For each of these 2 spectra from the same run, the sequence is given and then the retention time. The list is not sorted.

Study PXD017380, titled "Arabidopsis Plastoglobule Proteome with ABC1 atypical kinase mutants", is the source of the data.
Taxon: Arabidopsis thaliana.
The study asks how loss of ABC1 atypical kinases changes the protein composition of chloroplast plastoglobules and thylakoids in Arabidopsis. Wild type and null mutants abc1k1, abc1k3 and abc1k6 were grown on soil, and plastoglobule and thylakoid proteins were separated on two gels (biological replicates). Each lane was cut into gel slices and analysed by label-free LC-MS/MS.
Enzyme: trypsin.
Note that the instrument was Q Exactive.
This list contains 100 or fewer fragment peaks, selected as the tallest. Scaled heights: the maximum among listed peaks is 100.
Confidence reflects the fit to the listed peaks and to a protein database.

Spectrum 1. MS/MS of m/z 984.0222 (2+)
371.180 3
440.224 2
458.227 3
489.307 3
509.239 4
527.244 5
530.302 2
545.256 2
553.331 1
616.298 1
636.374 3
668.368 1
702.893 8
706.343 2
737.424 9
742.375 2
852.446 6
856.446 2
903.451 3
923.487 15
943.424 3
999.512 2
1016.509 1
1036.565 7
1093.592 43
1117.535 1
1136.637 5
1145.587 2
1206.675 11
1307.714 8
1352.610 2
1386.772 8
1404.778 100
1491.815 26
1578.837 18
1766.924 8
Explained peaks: 458.23 b5-H2O, 489.31 y4, 545.26 b6-H2O, 636.37 y5, 702.89 y13^2, 737.42 y6, 852.45 y7, 856.45 b9-H2O, 923.49 y8, 1036.57 y9, 1093.59 y10, 1206.68 y11, 1307.71 y12, 1386.77 y13-H2O, 1404.78 y13, 1491.82 y14, 1578.84 y15, 1766.92 y17
Possible peptides:
  SLSTSSPTLGLADTFTQLK: very high
Eluted at 42.0 min

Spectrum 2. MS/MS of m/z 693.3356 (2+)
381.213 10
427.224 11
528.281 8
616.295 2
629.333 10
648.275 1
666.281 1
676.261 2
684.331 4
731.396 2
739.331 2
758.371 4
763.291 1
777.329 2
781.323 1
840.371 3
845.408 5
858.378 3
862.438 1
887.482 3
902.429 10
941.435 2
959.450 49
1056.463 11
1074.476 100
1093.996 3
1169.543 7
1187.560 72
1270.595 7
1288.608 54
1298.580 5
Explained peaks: 381.21 y3, 427.22 b4, 528.28 y4, 629.33 y5, 684.33 parent-H2O^2, 739.33 b8-H2O, 758.37 y6, 840.37 b9-H2O, 845.41 y7, 858.38 b9, 902.43 y8, 941.44 y9-H2O, 959.45 y9, 1056.46 y10-H2O, 1074.48 y10, 1169.54 y11-H2O, 1187.56 y11, 1270.60 y12-H2O, 1288.61 y12
Possible peptides:
  PTIDGGSETFSFK: very high
Eluted at 35.5 min